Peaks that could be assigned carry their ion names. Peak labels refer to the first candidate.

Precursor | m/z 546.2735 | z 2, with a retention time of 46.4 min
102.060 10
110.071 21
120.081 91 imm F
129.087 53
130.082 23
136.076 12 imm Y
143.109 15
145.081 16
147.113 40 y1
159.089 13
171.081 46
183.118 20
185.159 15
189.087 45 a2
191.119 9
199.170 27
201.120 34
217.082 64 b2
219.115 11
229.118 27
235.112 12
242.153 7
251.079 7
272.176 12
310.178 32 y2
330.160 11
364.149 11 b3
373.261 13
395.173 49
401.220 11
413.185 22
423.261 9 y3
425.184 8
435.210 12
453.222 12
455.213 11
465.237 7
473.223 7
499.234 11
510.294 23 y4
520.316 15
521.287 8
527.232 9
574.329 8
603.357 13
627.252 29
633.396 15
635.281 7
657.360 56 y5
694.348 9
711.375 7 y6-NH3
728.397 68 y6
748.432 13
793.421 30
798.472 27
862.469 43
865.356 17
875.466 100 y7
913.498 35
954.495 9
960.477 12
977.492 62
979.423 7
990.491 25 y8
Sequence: TDFAFSLYK
Reliability: near certain, 99%
Elemental formula: C53H74N10O15 | Calculated monoisotopic mass: 1090.5335 Da | Error: -1.0 ppm | Bonds covered: 8 of 8 | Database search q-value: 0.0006 | Specificity: one end was not made by the enzyme | Order not shown by the fragments: none

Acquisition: The digesting enzyme was trypsin.